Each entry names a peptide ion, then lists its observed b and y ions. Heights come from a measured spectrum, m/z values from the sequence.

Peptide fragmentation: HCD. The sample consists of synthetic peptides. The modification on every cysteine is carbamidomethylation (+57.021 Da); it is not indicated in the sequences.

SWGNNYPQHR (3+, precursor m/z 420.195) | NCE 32
• 156.5926: 98 = y2++
• 175.1190: 3635 = y1
• 269.1483: 989 = y4++
• 274.1186: 2129 = b2
• 312.1779: 941 = y2
• 331.1401: 197 = b3
• 350.6799: 729 = y5++
• 407.7014: 559 = y6++
• 440.2365: 679 = y3
• 464.7228: 328 = y7++
• 493.2336: 2866 = y8++
• 537.2892: 9999 = y4
• 559.2260: 287 = b5
• 586.2732: 340 = y9++
• 700.3525: 1437 = y5
• 722.2892: 41 = b6
• 814.3954: 474 = y6
• 928.4384: 13 = y7
• 985.4598: 172 = y8

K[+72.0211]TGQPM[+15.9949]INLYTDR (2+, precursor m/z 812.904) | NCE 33
• 175.1190: 2196 = y1
• 290.1459: 393 = y2
• 302.1711: 5473 = b2
• 359.1925: 1588 = b3
• 366.1733: 140 = b6++
• 391.1936: 1393 = y3
• 391.1956: 1393 = y6++
• 487.2511: 2270 = b4
• 554.2569: 1864 = y4
• 569.7817: 2793 = y9++
• 584.3038: 116 = b5
• 667.3409: 1078 = y5
• 668.3343: 151 = b11++
• 731.3392: 143 = b6
• 781.3839: 3401 = y6
• 894.4680: 2102 = y7
• 1041.5034: 554 = y8
• 1138.5562: 9999 = y9
• 1266.6147: 253 = y10
• 1323.6361: 2098 = y11
• 1424.6838: 635 = y12

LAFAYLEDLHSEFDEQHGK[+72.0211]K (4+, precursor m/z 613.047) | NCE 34
• 147.1128: 2585 = y1
• 185.1284: 9950 = b2
• 271.1583: 1040 = y4++
• 332.1969: 2915 = b3
• 335.1876: 1924 = y5++
• 347.2289: 2566 = y2
• 399.7089: 840 = y6++
• 403.2340: 1266 = b4
• 404.2504: 7070 = y3
• 457.2223: 768 = y7++
• 530.7565: 895 = y8++
• 541.3093: 5302 = y4
• 628.6305: 2734 = y15+++
• 638.7938: 2768 = y10++
• 669.3679: 762 = y5
• 682.9850: 1102 = y16+++
• 707.3233: 7880 = y11++
• 763.8654: 4004 = y12++
• 798.4105: 2400 = y6
• 821.3788: 3767 = y13++
• 885.9001: 8031 = y14++
• 913.4374: 3361 = y7
• 942.4421: 8734 = y15++
• 1023.9738: 5258 = y16++
• 1059.4923: 3454 = y17++
• 1060.5059: 5195 = y8
• 1189.5483: 2408 = y9
• 1276.5804: 9999 = y10
• 1413.6393: 2854 = y11

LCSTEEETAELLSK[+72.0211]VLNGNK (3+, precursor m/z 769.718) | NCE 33
• 147.1128: 3259 = y1
• 261.1557: 1885 = y2
• 318.1772: 2373 = y3
• 432.2201: 5390 = y4
• 545.3042: 6074 = y5
• 644.3726: 7001 = y6
• 844.4887: 3645 = y7
• 931.5207: 9999 = y8
• 1044.6047: 4753 = y9
• 1157.6888: 1531 = y10